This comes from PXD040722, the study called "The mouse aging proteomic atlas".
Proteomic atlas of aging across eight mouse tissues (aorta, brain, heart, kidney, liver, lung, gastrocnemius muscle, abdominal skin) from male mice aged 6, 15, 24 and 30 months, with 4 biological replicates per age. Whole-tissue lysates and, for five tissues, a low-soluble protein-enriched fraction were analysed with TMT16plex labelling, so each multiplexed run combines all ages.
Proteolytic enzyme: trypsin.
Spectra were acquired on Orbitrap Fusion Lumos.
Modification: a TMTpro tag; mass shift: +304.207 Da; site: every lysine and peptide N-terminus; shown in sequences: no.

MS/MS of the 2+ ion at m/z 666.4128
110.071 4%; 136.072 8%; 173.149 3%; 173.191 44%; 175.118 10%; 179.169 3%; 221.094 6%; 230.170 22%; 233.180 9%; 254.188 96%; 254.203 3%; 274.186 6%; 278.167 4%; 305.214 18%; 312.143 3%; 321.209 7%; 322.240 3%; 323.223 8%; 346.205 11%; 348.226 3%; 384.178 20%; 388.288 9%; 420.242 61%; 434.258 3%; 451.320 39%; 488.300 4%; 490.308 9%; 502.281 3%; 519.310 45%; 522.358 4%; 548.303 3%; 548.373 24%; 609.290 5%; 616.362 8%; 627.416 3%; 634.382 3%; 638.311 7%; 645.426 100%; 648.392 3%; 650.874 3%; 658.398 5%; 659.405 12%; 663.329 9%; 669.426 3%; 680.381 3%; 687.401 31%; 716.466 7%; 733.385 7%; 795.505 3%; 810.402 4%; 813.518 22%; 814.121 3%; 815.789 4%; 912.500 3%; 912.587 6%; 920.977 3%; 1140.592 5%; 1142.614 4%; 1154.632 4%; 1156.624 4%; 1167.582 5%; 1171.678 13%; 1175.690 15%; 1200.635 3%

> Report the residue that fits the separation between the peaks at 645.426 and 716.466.
The interval measures 71.040 and matches alanine (A), residue mass 71.037.

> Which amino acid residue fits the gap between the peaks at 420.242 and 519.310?
Measured gap 99.068 versus residue mass 99.068: a match to valine (V).

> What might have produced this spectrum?
DVPAPPK
Est. probability: 99%

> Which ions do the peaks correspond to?
305.214 [cleaved tag], 420.242 [b1], 451.320 [y1], 519.310 [b2], 548.373 [y2], 616.362 [b3], 627.416 [y3-H2O], 645.426 [y3], 659.405 [a4], 687.401 [b4], 716.466 [y4], 813.518 [y5], 912.587 [y6]